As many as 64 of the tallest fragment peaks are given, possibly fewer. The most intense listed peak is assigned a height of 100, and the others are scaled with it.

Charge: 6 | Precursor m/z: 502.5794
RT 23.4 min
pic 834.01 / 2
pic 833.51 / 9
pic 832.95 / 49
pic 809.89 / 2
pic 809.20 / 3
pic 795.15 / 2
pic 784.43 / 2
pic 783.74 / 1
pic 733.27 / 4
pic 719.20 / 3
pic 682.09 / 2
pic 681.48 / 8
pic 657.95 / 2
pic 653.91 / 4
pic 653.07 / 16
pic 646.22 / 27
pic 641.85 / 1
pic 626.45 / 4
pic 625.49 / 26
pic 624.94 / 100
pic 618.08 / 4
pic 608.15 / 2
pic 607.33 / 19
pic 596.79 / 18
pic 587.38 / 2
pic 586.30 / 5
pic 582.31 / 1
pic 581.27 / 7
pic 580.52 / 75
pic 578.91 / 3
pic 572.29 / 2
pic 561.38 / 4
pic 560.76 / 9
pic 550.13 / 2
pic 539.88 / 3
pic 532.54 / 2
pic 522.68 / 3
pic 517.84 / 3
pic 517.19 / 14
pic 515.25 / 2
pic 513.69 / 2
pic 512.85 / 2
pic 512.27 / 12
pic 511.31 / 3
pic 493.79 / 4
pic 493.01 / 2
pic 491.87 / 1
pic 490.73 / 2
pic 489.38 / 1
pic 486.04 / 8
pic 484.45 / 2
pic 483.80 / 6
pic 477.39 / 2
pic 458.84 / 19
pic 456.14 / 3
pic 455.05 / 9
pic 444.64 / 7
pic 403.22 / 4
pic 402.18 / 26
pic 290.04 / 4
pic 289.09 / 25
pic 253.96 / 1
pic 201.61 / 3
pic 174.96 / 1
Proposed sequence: IPEDDRYPGAHVDVDGEHGHVEAIIGGR
Posterior probability: 90%
Modified residues: none | Formula: C129H196N40O44 | Matched intensity: 23% | Cleavages seen: 7 of 27 | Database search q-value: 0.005 | Species: Halobacterium salinarum | Stretches of unproven order: I1-D4, D5-P8, G9-D15, G16-E22, G26-R28
Ions assigned:
pic 834.01 / 2 <?>
pic 833.51 / 9 <?>
pic 832.95 / 49 <b23+++>
pic 809.89 / 2 <?>
pic 809.20 / 3 <?>
pic 795.15 / 2 <?>
pic 784.43 / 2 <?>
pic 783.74 / 1 <?>
pic 733.27 / 4 <?>
pic 719.20 / 3 <?>
pic 682.09 / 2 <?>
pic 681.48 / 8 <?>
pic 657.95 / 2 <?>
pic 653.91 / 4 <?>
pic 653.07 / 16 <?>
pic 646.22 / 27 <?>
pic 641.85 / 1 <?>
pic 626.45 / 4 <?>
pic 625.49 / 26 <?>
pic 624.94 / 100 <?>
pic 618.08 / 4 <?>
pic 608.15 / 2 <?>
pic 607.33 / 19 <?>
pic 596.79 / 18 <?>
pic 587.38 / 2 <y6 isotope>
pic 586.30 / 5 <y6>
pic 582.31 / 1 <?>
pic 581.27 / 7 <?>
pic 580.52 / 75 <?>
pic 578.91 / 3 <?>
pic 572.29 / 2 <?>
pic 561.38 / 4 <?>
pic 560.76 / 9 <b15+++>
pic 550.13 / 2 <?>
pic 539.88 / 3 <?>
pic 532.54 / 2 <?>
pic 522.68 / 3 <?>
pic 517.84 / 3 <?>
pic 517.19 / 14 <?>
pic 515.25 / 2 <?>
pic 513.69 / 2 <?>
pic 512.85 / 2 <?>
pic 512.27 / 12 <?>
pic 511.31 / 3 <?>
pic 493.79 / 4 <b8++>
pic 493.01 / 2 <?>
pic 491.87 / 1 <?>
pic 490.73 / 2 <?>
pic 489.38 / 1 <?>
pic 486.04 / 8 <?>
pic 484.45 / 2 <?>
pic 483.80 / 6 <?>
pic 477.39 / 2 <?>
pic 458.84 / 19 <?>
pic 456.14 / 3 <b4 isotope>
pic 455.05 / 9 <b4>
pic 444.64 / 7 <?>
pic 403.22 / 4 <y4 isotope>
pic 402.18 / 26 <y4>
pic 290.04 / 4 <?>
pic 289.09 / 25 <y3>
pic 253.96 / 1 <?>
pic 201.61 / 3 <y4++>
pic 174.96 / 1 <?>

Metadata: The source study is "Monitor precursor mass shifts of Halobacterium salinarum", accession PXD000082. Species in the dataset: Halobacterium salinarum and Homo sapiens. Sample conditions: strain: NRC-1; material: gas vesicle-depleted cell lysate; medium: complex Halobacterium medium with trace metals (CM+). Digested with trypsin. Which instrument and fragmentation? LTQ Orbitrap and CID. Fragment tolerance: 0.5 m/z.